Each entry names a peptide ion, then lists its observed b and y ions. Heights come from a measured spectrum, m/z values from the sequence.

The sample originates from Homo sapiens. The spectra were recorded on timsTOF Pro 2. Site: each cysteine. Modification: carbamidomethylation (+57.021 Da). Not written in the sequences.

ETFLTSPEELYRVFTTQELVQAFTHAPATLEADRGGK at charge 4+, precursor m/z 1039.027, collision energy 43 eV
378.166  32 b3; 491.250  35 b4; 592.298  36 b5; 732.363  51 y7; 934.984  22 y18++; 991.526  53 y19++; 1034.468  46 b9; 1114.585  20 y11; 1192.605  100 b20++; 1221.125  23 y23++

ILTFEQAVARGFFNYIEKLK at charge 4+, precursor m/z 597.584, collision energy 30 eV
328.223  37 b3; 388.292  63 y3; 517.334  88 y4; 527.800  63 y8++; 593.833  68 b11++; 630.419  73 y5; 707.896  59 y11++; 743.414  60 y12++; 792.948  64 y13++; 793.482  26 y6
828.467  48 y14++; 892.496  61 y15++; 907.525  45 y7; 957.018  100 y16++; 1030.552  72 y17++; 1054.593  17 y8; 1186.658  34 b11

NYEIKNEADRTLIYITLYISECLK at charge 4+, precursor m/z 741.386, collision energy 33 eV
456.728  100 y7++; 636.302  79 y5; 724.362  73 b12++; 749.386  48 y6; 762.378  63 b6; 780.904  75 b13++; 862.436  99 b14++; 912.450  84 y7; 969.502  83 b16++; 1025.534  37 y8
1026.044  85 b17++

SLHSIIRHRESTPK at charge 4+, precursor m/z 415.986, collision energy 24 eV
338.182  74 b3; 359.198  100 y6++; 550.825  10 b9++; 662.378  83 y11++; 854.448  100 y7

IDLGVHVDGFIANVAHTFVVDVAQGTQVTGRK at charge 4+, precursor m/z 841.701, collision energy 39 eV
229.118  15 b2; 303.214  12 y2; 318.179  8 b6++; 342.202  17 b3; 344.709  17 y6++; 360.235  9 y3; 395.233  4 y7++; 399.224  40 b4; 423.743  40 y8++; 461.283  25 y4
487.773  62 y9++; 498.292  22 b5; 523.291  71 y10++; 527.272  33 b10++; 560.352  80 y5; 572.825  22 y11++; 583.814  40 b11++; 619.332  27 b12++; 630.339  22 y12++; 635.351  46 b6
676.354  11 b13++; 679.873  10 y13++; 688.410  23 y6; 725.888  17 b14++; 729.407  35 y14++; 734.420  34 b7; 761.407  36 b15++; 789.458  32 y7; 802.941  12 y15++; 829.936  17 b16++
846.479  88 y8; 849.446  7 b8; 853.465  30 y16++; 880.460  29 b17++; 906.468  11 b9; 921.995  21 y17++; 953.994  23 b18++; 957.513  92 y18++; 974.538  49 y9; 1003.528  50 b19++
1007.047  15 y19++; 1045.575  48 y10; 1053.062  20 b20++; 1053.536  29 b10; 1064.069  42 y20++; 1099.587  14 y21++; 1110.576  100 b21++; 1144.643  3 y11; 1156.130  17 y22++; 1160.110  27 b22++
1166.620  19 b11; 1195.629  23 b23++; 1229.664  5 y23++; 1237.658  27 b12; 1258.174  13 y24++; 1259.658  9 b24++; 1259.670  12 y12; 1288.169  22 b25++; 1315.688  4 y25++; 1338.693  17 b26++
1351.700  16 b13; 1358.739  7 y13; 1365.222  6 y26++; 1402.722  17 b27++; 1450.769  7 b14; 1457.807  18 y14; 1511.797  2 y29++; 1521.806  7 b15; 1658.865  1 b16

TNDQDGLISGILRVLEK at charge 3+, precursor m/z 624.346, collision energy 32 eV
276.155  52 y2; 331.125  34 b3; 379.250  4 y6++; 389.239  14 y3; 435.792  29 y7++; 459.183  29 b4; 464.303  29 y8++; 507.819  64 y9++; 564.361  64 y10++; 574.210  28 b5
620.903  32 y11++; 644.409  17 y5; 649.414  29 y12++; 692.365  31 b13++; 706.927  91 y13++; 744.316  31 b7; 757.493  22 y6; 770.956  47 y14++; 828.470  100 y15++; 862.963  28 b16++
870.577  14 y7; 885.491  16 y16++; 927.599  24 y8; 944.432  24 b9; 1014.631  42 y9; 1127.715  23 y10; 1240.799  17 y11; 1297.820  17 y12

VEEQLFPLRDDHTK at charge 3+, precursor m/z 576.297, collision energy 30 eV
229.118  51 b2; 248.160  35 y2; 358.161  32 b3; 385.219  57 y3; 486.219  45 b4; 491.259  23 y8++; 500.246  89 y4; 564.793  94 y9++; 621.336  41 y10++; 671.836  83 b11++
685.365  47 y11++; 749.886  100 y12++; 790.889  58 b13++; 814.407  87 y13++; 981.511  5 y8; 1128.580  68 y9; 1241.664  17 y10

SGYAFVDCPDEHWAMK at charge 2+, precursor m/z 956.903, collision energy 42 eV
308.124  56 b3; 349.190  35 y3; 379.161  35 b4; 526.230  47 b5; 535.270  53 y4; 625.298  25 b6; 672.329  35 y5; 740.325  53 b7; 801.371  27 y6; 900.356  4 b8
1013.451  29 y8; 1112.435  32 b10; 1173.482  18 y9; 1288.509  100 y10; 1378.537  13 b12; 1387.577  10 y11; 1534.645  16 y12; 1564.616  4 b13

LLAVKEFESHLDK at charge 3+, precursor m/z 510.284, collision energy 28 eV
375.224  43 y3; 509.284  59 b9++; 512.283  47 y4; 525.376  84 b5; 566.785  100 y9++; 599.315  71 y5; 616.320  81 y10++; 651.838  46 y11++; 708.380  99 y12++; 728.357  30 y6
875.426  36 y7; 930.529  62 b8; 1004.468  34 y8; 1017.562  46 b9; 1132.563  17 y9

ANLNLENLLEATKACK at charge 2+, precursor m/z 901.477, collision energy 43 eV
299.171  62 b3; 307.143  48 y2; 378.181  89 y3; 506.276  96 y4; 526.298  80 b5; 607.323  20 y5; 655.341  100 b6; 678.360  53 y6; 769.384  45 b7; 807.403  91 y7
882.468  56 b8; 920.487  74 y8; 995.552  97 b9; 1033.571  69 y9; 1124.595  77 b10; 1147.614  58 y10; 1195.632  49 b11; 1296.679  34 b12; 1389.741  64 y12

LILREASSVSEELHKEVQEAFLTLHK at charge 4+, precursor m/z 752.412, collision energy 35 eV
284.172  27 y2; 306.197  35 y5++; 348.724  33 b6++; 392.240  3 b7++; 397.256  22 y3; 415.250  35 y7++; 435.756  31 b8++; 479.771  25 y8++; 485.290  36 b9++; 496.361  17 b4
498.303  33 y4; 528.806  20 b10++; 543.801  32 y9++; 593.327  32 b11++; 611.388  35 y5; 657.849  37 b12++; 657.856  16 y11++; 696.440  26 b6; 721.904  30 y12++; 758.456  24 y6
782.920  35 b14++; 783.472  16 b7; 790.433  12 y13++; 829.493  34 y7; 846.968  38 b15++; 870.504  100 b8; 911.489  34 b16++; 911.497  21 y15++; 958.536  23 y8; 969.573  20 b9
1019.534  31 y17++; 1025.052  29 b18++; 1056.605  11 b10; 1125.092  43 b20++; 1185.647  20 b11; 1198.626  30 b21++; 1314.690  27 b12; 1314.705  16 y11; 1362.234  25 b24++; 1427.774  22 b13